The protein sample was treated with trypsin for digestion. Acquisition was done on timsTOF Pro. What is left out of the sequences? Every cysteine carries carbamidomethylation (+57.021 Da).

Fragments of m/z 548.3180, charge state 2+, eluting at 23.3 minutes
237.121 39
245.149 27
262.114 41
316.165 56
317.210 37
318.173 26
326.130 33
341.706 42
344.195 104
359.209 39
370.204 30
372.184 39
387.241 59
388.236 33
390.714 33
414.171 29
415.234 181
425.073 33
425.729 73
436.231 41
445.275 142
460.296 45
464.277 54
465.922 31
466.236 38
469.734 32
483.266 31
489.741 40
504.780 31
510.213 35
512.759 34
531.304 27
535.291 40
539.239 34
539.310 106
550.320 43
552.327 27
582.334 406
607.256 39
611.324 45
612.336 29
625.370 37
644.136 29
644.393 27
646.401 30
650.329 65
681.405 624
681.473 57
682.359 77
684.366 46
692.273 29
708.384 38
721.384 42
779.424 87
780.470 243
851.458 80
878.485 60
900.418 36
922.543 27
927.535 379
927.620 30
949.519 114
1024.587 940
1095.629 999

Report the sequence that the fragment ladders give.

Neutral precursor mass: 1094.621 Da, from m/z 548.3180 at charge 2+.

y ladder, starting at 19.018 for water plus a proton, read from the C-terminus:
y(n) 445.275: +426.257 = a gap of unknown composition
y(n) 582.334: +137.059 = H
y(n) 681.405: +99.071 = V
y(n) 780.470: +99.065 = V
y(n) 927.535: +147.065 = F
y(n) 1024.587: +97.052 = P
Gap from the last y ion to MH+: 71.04 = A

b-ion series, N-terminus onward, starting at 1.007 (a proton):
b(n) 316.165: +315.158 = a gap of unknown composition
b(n) 415.234: +99.069 = V
b(n) 708.384: +293.150 = a gap that may be H + R (this step gives no order)
b(n) 779.424: +71.040 = A
b(n) 949.519: +170.095 = a gap that may be A + V, or G + L/I (this step gives no order)
Last b ion to whole peptide (MH+, less water): 128.10 = K

The complement of y 445.275 lies 57.02 from b 708.384: G

Putting the steps together: APFVVHGA(170.095 Da)K. This is not a full sequence.

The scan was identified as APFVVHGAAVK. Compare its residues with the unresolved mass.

AV accounts for the 170.095 gap (calc. 170.106).
Its calculated mass is 1094.624 Da, and the precursor gives 1094.621.

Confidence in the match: very high, 99%
Peaks accounted for: b3 at 316.165, internal-PFV at 344.195, a4 at 387.241, b4 at 415.234, b9++ at 425.729, y5 at 445.275, y9++ at 464.277, prec-H2O++ at 539.310, y6 at 582.334, y7 at 681.405, b7 at 708.384, b8 at 779.424, y8 at 780.470, y9 at 927.535, b10 at 949.519, y10 at 1024.587, prec at 1095.629